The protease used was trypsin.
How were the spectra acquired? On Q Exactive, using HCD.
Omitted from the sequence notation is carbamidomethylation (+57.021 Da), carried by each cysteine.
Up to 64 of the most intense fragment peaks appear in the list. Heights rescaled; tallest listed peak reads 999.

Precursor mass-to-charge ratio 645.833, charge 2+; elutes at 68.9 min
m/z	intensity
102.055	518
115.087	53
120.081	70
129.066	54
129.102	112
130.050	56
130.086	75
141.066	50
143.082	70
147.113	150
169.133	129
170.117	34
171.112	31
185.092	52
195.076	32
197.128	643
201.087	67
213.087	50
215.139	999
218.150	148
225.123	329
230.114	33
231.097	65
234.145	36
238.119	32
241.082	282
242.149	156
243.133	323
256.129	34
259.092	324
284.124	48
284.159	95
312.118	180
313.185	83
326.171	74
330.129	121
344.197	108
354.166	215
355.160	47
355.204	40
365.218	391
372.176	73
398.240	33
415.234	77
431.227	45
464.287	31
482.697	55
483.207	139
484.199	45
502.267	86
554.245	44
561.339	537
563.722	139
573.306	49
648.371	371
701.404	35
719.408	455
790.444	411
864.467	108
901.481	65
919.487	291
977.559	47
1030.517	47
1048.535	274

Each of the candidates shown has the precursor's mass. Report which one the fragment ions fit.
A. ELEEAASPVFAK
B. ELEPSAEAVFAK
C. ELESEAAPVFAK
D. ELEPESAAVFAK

A
Series b and y, matched ions: 12 for A, 8 for B, 9 for C and 8 for D.

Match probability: 99%
Matched peaks: 102.055 (a1), 115.087 (int(AA-CO)), 120.081 (immonium F), 129.102 (y1-H2O), 130.086 (y1-NH3), 143.082 (int(AA)), 147.113 (y1), 169.133 (int(PV-CO)), 185.092 (int(SP)), 197.128 (int(PV)), 201.087 (int(EA)), 215.139 (a2), 218.150 (y2), 225.123 (b2-H2O), 230.114 (int(AAS)), 231.097 (int(EE-CO)), 238.119 (int(ASP-H2O)), 241.082 (int(EE-H2O)), 243.133 (b2), 256.129 (int(ASP)), 259.092 (int(EE)), 284.159 (int(SPV)), 312.118 (int(EEA-H2O)), 330.129 (int(EEA)), 344.197 (int(PVF)), 354.166 (b3-H2O), 365.218 (y3), 372.176 (b3), 415.234 (int(PVFA)), 431.227 (int(SPVF)), 464.287 (y4), 483.207 (b4-H2O), 554.245 (b5-H2O), 561.339 (y5), 648.371 (y6), 701.404 (y7-H2O), 719.408 (y7), 790.444 (y8), 901.481 (y9-H2O), 919.487 (y9), 1030.517 (y10-H2O), 1048.535 (y10)